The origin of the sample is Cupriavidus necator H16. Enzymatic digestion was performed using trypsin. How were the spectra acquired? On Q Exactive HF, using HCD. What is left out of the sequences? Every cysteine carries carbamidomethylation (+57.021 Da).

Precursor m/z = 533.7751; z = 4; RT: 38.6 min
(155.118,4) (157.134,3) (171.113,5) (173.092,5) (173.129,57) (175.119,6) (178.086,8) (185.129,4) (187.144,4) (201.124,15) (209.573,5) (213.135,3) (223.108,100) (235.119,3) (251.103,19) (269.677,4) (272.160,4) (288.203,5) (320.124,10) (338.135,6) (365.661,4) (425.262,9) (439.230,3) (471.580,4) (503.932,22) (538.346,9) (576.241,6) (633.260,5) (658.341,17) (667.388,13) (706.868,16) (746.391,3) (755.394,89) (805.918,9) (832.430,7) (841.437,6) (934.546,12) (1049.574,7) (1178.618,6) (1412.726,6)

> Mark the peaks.
175.119 [y(1) +R], 288.203 [y(2) +I], 425.262 [y(3) +H], 213.135 [y(3)²⁺], 538.346 [y(4) +L], 269.677 [y(4)²⁺], 667.388 [y(5) +E], 934.546 [y(8) +GPI], 1049.574 [y(9) +D], 1178.618 [y(10) +E], 658.341 [y(11)²⁺ +H], 439.230 [y(11)³⁺], 1412.726 [y(12) +P], 706.868 [y(12)²⁺], 471.580 [y(12)³⁺], 755.394 [y(13)²⁺ +P], 503.932 [y(13)³⁺], 805.918 [y(14)²⁺ +T], 841.437 [y(15)²⁺ +A], 251.103 [b(2) +SY], 338.135 [b(3) +S], 746.391 [y(13)-H2O²⁺], 832.430 [y(15)-H2O²⁺], 320.124 [b(3)-H2O], 223.108 [a(2)], 157.134 [internal-IA-CO], 173.092 [internal-AT], 173.129 [internal-SI-CO], 185.129 [internal-IA], 201.124 [internal-SI], 235.119 [internal-PH], 272.160 [internal-SIA], 576.241 [internal-PPHED], 633.260 [internal-PPHEDG]

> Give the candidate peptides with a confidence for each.
- SYSIATPPHEDGPIELHIR, near certain, 99%

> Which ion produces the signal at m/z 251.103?
It is b(2) at m/z 251.103: the first 2 residues (SY), charge 1+.